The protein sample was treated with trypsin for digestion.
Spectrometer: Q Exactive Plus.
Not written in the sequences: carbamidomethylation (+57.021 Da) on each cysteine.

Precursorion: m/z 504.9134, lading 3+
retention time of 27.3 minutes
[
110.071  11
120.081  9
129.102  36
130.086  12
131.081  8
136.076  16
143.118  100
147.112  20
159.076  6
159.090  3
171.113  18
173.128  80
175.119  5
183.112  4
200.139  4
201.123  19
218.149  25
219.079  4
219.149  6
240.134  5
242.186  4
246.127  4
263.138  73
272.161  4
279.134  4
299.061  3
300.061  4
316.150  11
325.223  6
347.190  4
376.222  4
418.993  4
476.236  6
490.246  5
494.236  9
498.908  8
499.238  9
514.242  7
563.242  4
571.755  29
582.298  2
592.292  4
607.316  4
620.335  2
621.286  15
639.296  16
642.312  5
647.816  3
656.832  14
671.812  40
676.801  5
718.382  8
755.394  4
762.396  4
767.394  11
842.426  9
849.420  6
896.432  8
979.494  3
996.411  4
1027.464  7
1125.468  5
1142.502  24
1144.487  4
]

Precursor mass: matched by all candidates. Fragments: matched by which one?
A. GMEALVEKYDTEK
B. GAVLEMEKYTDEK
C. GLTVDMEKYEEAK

Choice C (GLTVDMEKYEEAK).

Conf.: almost certain
Peak identities:
m/z 129.102: y1-H2O+
m/z 130.086: y1-NH3+
m/z 136.076: Imm-Y
m/z 143.118: a2+
m/z 147.112: y1+
m/z 171.113: b2+
m/z 200.139: y2-H2O+
m/z 201.123: y2-NH3+
m/z 218.149: y2+
m/z 272.161: b3+
m/z 316.150: int. TVD
m/z 347.190: y3+
m/z 476.236: y4+
m/z 498.908: precursor-H2O+++
m/z 499.238: precursor-NH3+++
m/z 514.242: y8++
m/z 563.242: y9-NH3++
m/z 571.755: y9++
m/z 621.286: y10++
m/z 639.296: y5+
m/z 671.812: y11++
m/z 767.394: y6+
m/z 896.432: y7+
m/z 1027.464: y8+
m/z 1125.468: y9-NH3+
m/z 1142.502: y9+